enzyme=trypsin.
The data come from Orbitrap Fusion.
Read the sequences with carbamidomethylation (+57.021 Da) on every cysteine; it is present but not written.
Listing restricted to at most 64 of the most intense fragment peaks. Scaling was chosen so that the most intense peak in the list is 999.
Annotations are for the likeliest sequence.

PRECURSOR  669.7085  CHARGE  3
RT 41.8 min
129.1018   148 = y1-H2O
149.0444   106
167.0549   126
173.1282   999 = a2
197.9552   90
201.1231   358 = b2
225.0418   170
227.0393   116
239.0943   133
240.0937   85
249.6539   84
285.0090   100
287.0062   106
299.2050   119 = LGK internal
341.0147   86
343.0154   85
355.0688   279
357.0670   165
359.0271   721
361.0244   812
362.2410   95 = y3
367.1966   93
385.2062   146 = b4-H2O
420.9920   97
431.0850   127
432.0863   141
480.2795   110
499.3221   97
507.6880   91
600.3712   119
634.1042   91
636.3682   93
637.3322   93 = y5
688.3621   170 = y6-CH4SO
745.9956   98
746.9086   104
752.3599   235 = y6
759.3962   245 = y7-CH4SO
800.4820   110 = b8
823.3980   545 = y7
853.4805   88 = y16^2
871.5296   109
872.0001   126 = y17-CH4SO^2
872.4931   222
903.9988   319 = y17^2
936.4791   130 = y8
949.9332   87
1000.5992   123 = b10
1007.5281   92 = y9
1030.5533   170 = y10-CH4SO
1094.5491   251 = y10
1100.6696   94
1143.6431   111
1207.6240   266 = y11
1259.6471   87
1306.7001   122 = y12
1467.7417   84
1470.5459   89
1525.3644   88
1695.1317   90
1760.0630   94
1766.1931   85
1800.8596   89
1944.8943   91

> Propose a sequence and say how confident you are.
{"SLTTLGKVISALADM[+15.9949]QSKK": "99%"}

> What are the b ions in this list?
b2, b8 and b10.

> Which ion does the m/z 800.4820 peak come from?
The m/z 800.4820 peak is b8, meaning the first 8 residues (SLTTLGKV), charge 1+.

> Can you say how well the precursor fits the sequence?
The error is -2.2 ppm relative to the theoretical m/z of 669.7100.

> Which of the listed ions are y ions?
y3, y5, y6, y7, y8, y9, y10, y11, y12, y16 and y17.